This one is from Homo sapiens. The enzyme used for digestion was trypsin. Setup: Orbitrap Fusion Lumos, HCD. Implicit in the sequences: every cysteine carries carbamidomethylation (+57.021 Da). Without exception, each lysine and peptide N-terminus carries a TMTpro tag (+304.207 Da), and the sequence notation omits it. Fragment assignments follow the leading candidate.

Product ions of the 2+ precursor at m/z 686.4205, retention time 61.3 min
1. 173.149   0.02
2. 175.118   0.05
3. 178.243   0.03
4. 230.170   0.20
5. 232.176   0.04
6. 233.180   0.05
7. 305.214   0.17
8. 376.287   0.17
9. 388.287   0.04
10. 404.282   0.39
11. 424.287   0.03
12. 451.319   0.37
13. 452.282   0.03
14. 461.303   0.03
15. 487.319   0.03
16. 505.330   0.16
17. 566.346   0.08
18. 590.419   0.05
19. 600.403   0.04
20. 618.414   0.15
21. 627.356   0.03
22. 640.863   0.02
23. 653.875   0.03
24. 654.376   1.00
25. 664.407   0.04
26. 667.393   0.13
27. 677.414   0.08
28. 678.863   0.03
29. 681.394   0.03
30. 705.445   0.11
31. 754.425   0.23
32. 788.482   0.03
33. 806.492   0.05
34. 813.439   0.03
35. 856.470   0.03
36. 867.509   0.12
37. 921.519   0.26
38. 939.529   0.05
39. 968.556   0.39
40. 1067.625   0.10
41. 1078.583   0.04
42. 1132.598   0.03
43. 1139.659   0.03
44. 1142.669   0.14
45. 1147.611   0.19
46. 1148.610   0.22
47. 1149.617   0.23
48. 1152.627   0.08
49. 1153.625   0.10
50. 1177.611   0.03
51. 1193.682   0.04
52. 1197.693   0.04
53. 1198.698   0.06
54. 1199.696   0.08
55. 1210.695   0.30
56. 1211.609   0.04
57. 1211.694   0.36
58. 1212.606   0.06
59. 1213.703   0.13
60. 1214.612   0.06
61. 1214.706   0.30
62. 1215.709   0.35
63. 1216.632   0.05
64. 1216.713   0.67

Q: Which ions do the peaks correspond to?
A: whole tag (305.214), a1 (376.287), b1 (404.282), y1 (451.319), b2-18 (487.319), b2 (505.330), y2 (566.346), a3 (590.419), b3-18 (600.403), b3 (618.414), y3 (667.393), parent-18(2+) (677.414), b4 (705.445), y4 (754.425), b5-18 (788.482), b5 (806.492), y5 (867.509), b6 (921.519), y6 (968.556)

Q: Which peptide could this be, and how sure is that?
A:
#1 VTLSTDK (very high, 99%)

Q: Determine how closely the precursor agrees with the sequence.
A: Compared with the calculated m/z (686.4206), the error amounts to -0.1 ppm.

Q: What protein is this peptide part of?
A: Isoleucine--tRNA ligase, cytoplasmic (IARS1, P41252), residues 879 to 885.

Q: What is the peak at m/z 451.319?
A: The identity of the m/z 451.319 peak is y1: the last residue (K), charge 1+.

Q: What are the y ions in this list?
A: y1, y2, y3, y4, y5 and y6.